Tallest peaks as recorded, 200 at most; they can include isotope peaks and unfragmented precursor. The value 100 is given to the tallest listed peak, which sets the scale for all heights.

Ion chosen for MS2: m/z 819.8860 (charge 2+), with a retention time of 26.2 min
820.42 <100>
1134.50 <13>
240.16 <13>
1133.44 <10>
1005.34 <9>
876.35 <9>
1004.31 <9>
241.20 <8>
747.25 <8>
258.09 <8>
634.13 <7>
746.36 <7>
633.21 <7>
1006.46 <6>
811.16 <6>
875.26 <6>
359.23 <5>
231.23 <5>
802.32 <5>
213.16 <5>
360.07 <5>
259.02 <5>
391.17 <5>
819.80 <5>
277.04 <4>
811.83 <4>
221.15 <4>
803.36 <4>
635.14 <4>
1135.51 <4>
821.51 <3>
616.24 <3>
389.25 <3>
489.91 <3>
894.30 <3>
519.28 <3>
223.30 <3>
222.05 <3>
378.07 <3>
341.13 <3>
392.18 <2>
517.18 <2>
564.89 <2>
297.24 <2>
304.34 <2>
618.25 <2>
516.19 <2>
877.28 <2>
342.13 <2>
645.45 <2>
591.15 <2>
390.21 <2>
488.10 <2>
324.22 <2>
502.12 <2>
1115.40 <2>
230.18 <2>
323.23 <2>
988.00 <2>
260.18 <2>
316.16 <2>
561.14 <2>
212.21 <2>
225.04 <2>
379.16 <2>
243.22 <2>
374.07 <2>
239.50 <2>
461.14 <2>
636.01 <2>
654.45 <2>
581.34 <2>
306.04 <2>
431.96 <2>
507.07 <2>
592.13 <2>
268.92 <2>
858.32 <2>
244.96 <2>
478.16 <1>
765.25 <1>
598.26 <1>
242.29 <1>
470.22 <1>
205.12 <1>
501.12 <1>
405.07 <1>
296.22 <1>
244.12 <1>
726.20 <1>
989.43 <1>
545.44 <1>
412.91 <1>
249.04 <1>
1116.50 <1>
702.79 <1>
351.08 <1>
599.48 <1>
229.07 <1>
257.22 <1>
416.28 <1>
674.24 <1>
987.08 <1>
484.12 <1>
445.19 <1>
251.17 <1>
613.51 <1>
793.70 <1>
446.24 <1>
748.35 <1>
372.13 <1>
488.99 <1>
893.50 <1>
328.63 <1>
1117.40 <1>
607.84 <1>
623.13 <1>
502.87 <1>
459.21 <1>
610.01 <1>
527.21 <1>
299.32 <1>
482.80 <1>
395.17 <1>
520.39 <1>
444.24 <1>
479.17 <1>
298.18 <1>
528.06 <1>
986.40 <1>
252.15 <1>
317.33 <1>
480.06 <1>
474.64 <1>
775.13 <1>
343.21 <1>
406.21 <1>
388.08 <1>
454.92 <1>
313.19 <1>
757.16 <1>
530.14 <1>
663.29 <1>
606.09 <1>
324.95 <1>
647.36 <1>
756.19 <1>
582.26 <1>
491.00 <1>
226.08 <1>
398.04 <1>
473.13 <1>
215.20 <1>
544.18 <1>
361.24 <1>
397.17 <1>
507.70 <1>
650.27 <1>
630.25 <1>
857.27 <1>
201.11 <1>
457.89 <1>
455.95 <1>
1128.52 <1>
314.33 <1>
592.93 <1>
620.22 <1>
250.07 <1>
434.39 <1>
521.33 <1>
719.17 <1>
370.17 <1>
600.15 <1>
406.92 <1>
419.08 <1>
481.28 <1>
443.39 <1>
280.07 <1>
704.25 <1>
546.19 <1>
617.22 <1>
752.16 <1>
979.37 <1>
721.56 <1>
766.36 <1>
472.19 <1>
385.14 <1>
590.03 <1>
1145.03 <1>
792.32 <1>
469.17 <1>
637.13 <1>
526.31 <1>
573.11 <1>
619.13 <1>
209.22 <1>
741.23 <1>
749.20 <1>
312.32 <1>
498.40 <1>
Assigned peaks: 391.17 (y3), 519.28 (y4), 633.21 (y5), 746.36 (y6), 875.26 (y7), 1004.31 (y8), 1133.44 (y9), 258.09 (b2), 359.23 (b3), 857.27 (y7-H2O), 240.16 (b2-H2O), 341.13 (b3-H2O), 618.25 (b5-NH3), 989.43 (b8-NH3), 230.18 (a2), 811.16 (precursor-H2O++), 520.39 (y4 M+1), 619.13 (b5-NH3 M+1)
Interpretation: KETFEEEINQSER
Posterior probability: 99%
Other possibilities: n/a
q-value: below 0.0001 | Source protein: Uncharacterized protein YebC (yebC, O34341) | Precursor neutral mass: 1637.757 Da | Residues the ladder does not order: K1-E2, S11-R13

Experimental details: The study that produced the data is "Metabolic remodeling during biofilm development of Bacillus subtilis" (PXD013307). The biological material was derived from Bacillus subtilis subsp. subtilis NCIB 3610 = ATCC 6051 = DSM 10. Experimental condition: strain: NCIB 3610; material: pellicle biofilm cells; time: 32 h. Protease used: trypsin. These are HCD spectra. Expect fragment mass errors of up to 0.5 m/z.